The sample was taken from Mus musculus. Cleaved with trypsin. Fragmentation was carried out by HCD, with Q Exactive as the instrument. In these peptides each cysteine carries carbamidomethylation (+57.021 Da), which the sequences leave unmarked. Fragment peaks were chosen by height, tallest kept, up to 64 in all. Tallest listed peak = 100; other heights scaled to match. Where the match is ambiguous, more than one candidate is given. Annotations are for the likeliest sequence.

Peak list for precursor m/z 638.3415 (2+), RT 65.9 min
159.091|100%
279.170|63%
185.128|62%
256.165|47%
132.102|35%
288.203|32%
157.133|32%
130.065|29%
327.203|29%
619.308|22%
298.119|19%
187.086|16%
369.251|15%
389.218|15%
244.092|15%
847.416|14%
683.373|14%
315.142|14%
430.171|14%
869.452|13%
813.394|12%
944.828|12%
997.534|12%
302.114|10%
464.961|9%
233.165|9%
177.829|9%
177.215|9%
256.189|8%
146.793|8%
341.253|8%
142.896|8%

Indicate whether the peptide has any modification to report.
The answer is no.

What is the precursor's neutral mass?
First m/z − 1.00728, then × 2: 1274.668 Da.

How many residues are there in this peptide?
The peptide is 11 residues long.

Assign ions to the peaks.
132.102 = y1, 157.133 = a2, 159.091 = imm(W), 185.128 = b2, 244.092 = int(DQ), 256.165 = b3, 279.170 = y2, 315.142 = int(QW), 327.203 = int(AALA), 341.253 = a4, 369.251 = b4, 389.218 = y3-H2O, 430.171 = int(DQW), 683.373 = b7, 869.452 = b8

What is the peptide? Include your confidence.
LAALADQWQFL, 0.99

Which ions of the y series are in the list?
y1 and y2.

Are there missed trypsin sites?
No missed cleavages.

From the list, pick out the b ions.
b2, b3, b4, b7 and b8.

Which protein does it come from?
Spectrin alpha chain, non-erythrocytic 1 (Sptan1, P16546), residues 1633 to 1643.